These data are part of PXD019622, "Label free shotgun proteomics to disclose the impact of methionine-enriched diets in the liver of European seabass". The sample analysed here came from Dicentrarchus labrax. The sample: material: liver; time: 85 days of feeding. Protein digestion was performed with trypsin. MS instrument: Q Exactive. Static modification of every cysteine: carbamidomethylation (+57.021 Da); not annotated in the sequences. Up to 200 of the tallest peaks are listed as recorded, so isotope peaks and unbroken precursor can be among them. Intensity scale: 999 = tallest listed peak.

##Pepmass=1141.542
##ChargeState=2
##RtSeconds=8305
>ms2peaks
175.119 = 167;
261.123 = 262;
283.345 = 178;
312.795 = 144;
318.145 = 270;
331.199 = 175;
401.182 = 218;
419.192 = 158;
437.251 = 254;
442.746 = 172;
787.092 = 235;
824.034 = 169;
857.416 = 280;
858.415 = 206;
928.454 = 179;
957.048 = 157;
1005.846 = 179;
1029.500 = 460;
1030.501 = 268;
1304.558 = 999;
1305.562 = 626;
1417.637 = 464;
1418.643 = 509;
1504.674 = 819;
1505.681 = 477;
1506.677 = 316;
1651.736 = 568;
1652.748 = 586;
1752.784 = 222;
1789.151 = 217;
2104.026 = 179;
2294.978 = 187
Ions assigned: y1 (175.119), y3 (437.251), y7 (857.416), y8 (928.454), y9 (1029.500), y11 (1304.558), y12 (1417.637), y13 (1504.674), y14 (1651.736), y15 (1752.784), internal PY (261.123), internal GPY (318.145), internal GPYT (419.192), y7 13C (858.415), y9 13C (1030.501), y11 13C (1305.562), y12 13C (1418.643), y13 13C (1505.681), y13 13C2 (1506.677), y14 13C (1652.748)
Candidate sequences: {"VLGPYTFSICDTAGFTDYVR": "99%"}
PTMs: only the fixed ones; Calculated mass: 2281.0725 Da; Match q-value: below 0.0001; Observed mass: 2281.069 Da